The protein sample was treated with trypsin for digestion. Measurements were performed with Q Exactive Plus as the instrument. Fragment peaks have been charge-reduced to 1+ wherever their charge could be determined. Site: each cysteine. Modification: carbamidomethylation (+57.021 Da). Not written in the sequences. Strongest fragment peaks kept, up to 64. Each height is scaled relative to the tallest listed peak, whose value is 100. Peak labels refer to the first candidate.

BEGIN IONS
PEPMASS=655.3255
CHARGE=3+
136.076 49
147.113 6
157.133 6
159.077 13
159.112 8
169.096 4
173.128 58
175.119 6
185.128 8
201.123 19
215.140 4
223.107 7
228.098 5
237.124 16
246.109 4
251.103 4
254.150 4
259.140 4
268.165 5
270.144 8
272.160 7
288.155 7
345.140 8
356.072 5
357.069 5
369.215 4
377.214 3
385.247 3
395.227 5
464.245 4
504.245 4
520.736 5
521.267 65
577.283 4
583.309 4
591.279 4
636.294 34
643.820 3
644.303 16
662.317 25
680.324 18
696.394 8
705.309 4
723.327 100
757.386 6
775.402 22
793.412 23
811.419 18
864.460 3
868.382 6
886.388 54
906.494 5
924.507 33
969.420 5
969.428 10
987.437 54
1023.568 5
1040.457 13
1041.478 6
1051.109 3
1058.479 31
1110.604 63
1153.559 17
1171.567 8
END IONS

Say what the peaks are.
y1 = 175.119 | y3 = 377.214 | y4 = 464.245 | y5 = 521.267 | y6 = 636.294 | y7 = 723.327 | y8 = 886.388 | y9 = 987.437 | y10 = 1058.479 | y11 = 1171.567 | b2 = 159.077 | b3 = 246.109 | b7 = 680.324 | b8 = 793.412 | b9 = 906.494 | y2-NH3 = 259.140 | y5-NH3 = 504.245 | y7-H2O = 705.309 | y8-H2O = 868.382 | y9-H2O = 969.428 | y10-H2O = 1040.457 | y10-H2O++ = 520.736 | y11-H2O = 1153.559 | y11-H2O++ = 577.283 | b3-H2O = 228.098 | b6-H2O = 591.279 | b7-H2O = 662.317 | b8-H2O = 775.402 | internal-LA-CO = 157.133 | internal-SL-CO = 173.128 | internal-LA = 185.128 | internal-SL = 201.123 | internal-SY-CO = 223.107 | internal-SY = 251.103 | internal-SLA-H2O = 254.150 | internal-SLA = 272.160 | internal-SLAI = 385.247 | imm. Y = 136.076

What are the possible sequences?
TGSYSLAILATYSDGSTTR
How sure: confident

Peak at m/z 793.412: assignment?
m/z 793.412: b8, the first 8 residues (TGSYSLAI), charge 1+.

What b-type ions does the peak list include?
b2, b3, b7, b8 and b9.

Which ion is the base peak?
The peak at m/z 723.327 comes from y7, that is, the last 7 residues (SDGSTTR), charge 1+.